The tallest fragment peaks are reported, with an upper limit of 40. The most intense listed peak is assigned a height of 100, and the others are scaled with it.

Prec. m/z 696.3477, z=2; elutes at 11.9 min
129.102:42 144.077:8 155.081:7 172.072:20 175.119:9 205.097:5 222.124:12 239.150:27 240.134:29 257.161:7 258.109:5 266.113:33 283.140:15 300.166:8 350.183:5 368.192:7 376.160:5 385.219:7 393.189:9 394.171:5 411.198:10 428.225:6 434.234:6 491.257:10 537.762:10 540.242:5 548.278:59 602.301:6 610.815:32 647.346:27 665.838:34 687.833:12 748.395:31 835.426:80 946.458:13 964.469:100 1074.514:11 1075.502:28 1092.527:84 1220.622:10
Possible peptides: {"(carb)-QKQESTVGGGTTR": "very strong, 99%"}
Formula: C54H94N20O23; Explained intensity: 73%; Backbone bonds with an ion: 10 of 12; Protein's organism: Homo sapiens
Assigned peaks: a(1) at 144.077; b(1) at 172.072; y(1) at 175.119; internal-KQ at 257.161; internal-QE at 258.109; b(2)-NH3 at 283.140; b(2) at 300.166; b(3)-NH3 at 411.198; b(3) at 428.225; y(4) at 434.234; y(5) at 491.257; y(11)-H2O++ at 537.762; b(4)-NH3 at 540.242; y(6) at 548.278; y(12)-NH3++ at 602.301; y(12)++ at 610.815; y(7) at 647.346; precursor-NH3++ at 687.833; y(8) at 748.395; y(9) at 835.426; y(10)-H2O at 946.458; y(10) at 964.469; y(11)-H2O at 1074.514; y(11)-NH3 at 1075.502; y(11) at 1092.527; y(12) at 1220.622

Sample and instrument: Sample: Homo sapiens. Experimental condition: clinical group: histologically normal; time: fetal; material: ovary; extract: basic reversed-phase peptide fractionation; method: basic reversed-phase fractionation, LTQ Orbitrap Elite; fraction: 02. Peptides were generated by digestion with trypsin. Fragmentation = HCD.